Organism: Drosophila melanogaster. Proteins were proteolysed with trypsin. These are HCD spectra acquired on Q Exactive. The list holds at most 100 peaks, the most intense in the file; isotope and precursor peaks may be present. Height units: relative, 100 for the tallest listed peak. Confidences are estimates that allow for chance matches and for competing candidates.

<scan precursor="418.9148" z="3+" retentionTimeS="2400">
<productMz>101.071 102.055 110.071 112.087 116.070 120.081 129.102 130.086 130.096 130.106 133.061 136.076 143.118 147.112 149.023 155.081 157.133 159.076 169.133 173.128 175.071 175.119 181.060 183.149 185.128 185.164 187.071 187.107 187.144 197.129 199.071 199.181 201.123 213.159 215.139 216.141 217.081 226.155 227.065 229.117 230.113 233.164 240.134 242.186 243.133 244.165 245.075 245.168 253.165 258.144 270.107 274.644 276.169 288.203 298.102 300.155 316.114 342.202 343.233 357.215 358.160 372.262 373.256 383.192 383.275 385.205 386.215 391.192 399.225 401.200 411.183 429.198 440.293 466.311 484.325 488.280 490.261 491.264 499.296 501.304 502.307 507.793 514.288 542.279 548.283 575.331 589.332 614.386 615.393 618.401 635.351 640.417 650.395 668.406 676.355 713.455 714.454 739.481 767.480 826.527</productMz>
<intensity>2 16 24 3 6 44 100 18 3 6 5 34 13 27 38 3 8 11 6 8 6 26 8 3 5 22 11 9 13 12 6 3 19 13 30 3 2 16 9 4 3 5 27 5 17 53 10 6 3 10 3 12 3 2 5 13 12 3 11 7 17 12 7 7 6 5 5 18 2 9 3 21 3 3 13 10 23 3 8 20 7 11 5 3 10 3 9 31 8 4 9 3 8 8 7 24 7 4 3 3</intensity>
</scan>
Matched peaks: y1 +K (147.11), y2 +P (244.17), y3 +K (372.26), y4 +E (501.30), y5 +I (614.39), y6 +V (713.46), b2 +LE (243.13), b3 +D (358.16), b4 +A (429.20), b5 +I (542.28), y1-H2O (129.10), y1-NH3 (130.09), y2-H2O (226.16), b4-H2O (411.18), a2 (215.14), a4 (401.20), a5 (514.29), EDA-H2O internal (298.10), DAI internal (300.16), EDA internal (316.11), VIE internal (342.20), DAIV internal (399.23), imm E (102.06), y1-H2O M+1 (130.11), a2 M+1 (216.14), y2 M+1 (245.17), y4 M+1 (502.31), y5 M+1 (615.39), y6 M+1 (714.45)
Putative peptide: LEDAIVIEKPK, probability 99%
Modifications: none; Elemental formula: C57H99N13O18; Calculated monoisotopic mass: 1253.7231 Da; Mass error: -0.4 ppm; Intensity explained: 42%; Source protein: vesicle-fusing ATPase (Vps4, Q9Y162); Order taken from the database: L1-E2